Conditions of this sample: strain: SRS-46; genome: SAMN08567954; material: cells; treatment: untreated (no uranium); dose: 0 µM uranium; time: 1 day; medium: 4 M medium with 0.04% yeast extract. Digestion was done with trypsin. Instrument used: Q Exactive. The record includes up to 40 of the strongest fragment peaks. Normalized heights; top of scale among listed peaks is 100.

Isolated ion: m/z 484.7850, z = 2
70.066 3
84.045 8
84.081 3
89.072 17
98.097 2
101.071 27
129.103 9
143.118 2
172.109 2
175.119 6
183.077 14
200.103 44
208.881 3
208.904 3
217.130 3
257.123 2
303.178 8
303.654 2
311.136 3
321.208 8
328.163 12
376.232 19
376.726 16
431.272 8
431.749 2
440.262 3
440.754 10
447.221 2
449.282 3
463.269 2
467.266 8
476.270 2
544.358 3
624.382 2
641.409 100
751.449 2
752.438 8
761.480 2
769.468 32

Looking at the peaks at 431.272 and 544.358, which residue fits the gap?
The residue matching the gap of 113.086 is leucine or isoleucine (L/I), residue mass 113.084.

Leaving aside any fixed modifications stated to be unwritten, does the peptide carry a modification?
No, nothing to report.

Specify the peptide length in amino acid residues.
Length: 9 residues.

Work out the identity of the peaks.
y1 +R at 175.119, y3 +GA at 303.178, y4 +K at 431.272, y5 +L at 544.358, y6 +P at 641.409, y6++ at 321.208, y7 +Q at 769.468, b2 +AQ at 200.103, b3 +Q at 328.163, y6-NH3 at 624.382, y7-NH3 at 752.438, y7-NH3++ at 376.726, y8-NH3++ at 440.754, b2-NH3 at 183.077, b3-NH3 at 311.136, a2 at 172.109, precursor-NH3++ at 476.270, int(QQ) at 257.123, imm(P) at 70.066, imm(Q-NH3) at 84.045, imm(K-NH3) at 84.081, imm(Q) at 101.071

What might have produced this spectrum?
- AQQPLKGAR	high

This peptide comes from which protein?
Adenosylhomocysteinase (ahcY, A0AA88Z7X3, Burkholderia cepacia), residues 47 to 55 (shared; other genes: 1).

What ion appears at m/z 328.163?
mz=328.163; ion=b3; description=the first 3 residues (AQQ), charge 1+

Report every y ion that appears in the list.
y1, y3, y4, y5, y6 and y7.

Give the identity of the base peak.
The signal at m/z 641.409 is annotated y6: the last 6 residues (PLKGAR), charge 1+.